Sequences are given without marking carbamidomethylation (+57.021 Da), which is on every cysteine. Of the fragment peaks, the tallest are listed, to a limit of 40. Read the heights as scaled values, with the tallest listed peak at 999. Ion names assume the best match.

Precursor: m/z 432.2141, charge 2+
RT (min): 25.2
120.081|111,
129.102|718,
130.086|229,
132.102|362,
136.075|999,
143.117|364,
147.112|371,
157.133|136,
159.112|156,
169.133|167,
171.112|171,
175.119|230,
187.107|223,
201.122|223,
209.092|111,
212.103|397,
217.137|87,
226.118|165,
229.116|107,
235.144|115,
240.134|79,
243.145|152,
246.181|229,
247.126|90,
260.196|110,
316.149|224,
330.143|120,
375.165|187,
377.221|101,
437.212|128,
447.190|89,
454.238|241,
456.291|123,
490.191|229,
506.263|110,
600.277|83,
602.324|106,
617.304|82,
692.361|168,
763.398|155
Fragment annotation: 132.102 -> y1 +L, 247.126 -> y2 +D, 243.145 -> b2 +KN, 454.238 -> b4 +PN, 617.304 -> b5 +Y, 229.116 -> y2-H2O, 226.118 -> b2-NH3, 437.212 -> b4-NH3, 600.277 -> b5-NH3, 375.165 -> internal PNY, 490.191 -> internal PNYD, 136.075 -> Imm-Y
Putative peptide: KNPNYDL (confident, 98%)
Formula: C38H58N10O13; Theoretical neutral mass: 862.4185 Da; Precursor error: -5.6 ppm; Organism: Mus musculus; Observed mass: 862.414 Da

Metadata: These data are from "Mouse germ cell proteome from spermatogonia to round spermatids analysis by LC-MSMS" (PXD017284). Sampled organism(s): Mus musculus. The proteins underwent trypsin digestion. Spectra were acquired by HCD fragmentation; the instrument was Q Exactive HF.